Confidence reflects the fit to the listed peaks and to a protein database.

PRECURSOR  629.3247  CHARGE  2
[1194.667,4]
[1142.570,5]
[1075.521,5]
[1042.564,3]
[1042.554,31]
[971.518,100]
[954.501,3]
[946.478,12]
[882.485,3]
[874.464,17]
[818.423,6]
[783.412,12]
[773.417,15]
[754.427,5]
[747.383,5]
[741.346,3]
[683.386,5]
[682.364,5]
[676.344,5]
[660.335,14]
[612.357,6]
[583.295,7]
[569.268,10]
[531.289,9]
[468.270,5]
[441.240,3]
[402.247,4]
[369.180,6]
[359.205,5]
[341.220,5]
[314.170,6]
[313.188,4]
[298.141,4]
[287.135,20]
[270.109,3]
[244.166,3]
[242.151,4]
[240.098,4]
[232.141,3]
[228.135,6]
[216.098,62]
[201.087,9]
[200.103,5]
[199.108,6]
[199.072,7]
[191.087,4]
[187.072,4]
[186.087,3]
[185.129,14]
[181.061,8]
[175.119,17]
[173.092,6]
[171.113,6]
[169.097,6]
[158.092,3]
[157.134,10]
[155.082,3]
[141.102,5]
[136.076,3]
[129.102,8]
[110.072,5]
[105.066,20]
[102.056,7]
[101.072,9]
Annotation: y1 +R 175.12, y3 +QV 402.25, y4 +E 531.29, y5 +E 660.34, y6 +L 773.42, y7 +T 874.46, y8 +P 971.52, y9 +A 1042.55, b2 +SQ 216.10, b3 +A 287.14, y1-NH3 158.09, b2-NH3 199.07, b3-NH3 270.11, int AP-CO 141.10, int AP 169.10, int PT-CO 171.11, int PT 199.11, int QA 200.10, int QV 228.14, imm. Q 101.07, imm. E 102.06
What it could be: {"SQAPTLEEQVR": "confident, 99%"}
PTMs: none; Molecular formula: C52H88N16O20; Theoretical neutral mass: 1256.6361 Da; Share of listed intensity explained: 58%; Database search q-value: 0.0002; Neutral mass: 1256.635 Da

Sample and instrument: Sample origin: Streptomyces rimosus subsp. rimosus. Sample details: material: cells. Protein digestion was performed with trypsin. The instrument used was Q Exactive HF. Peaks come from MaxQuant's processed lists, in which most multiply charged fragments are given as 1+.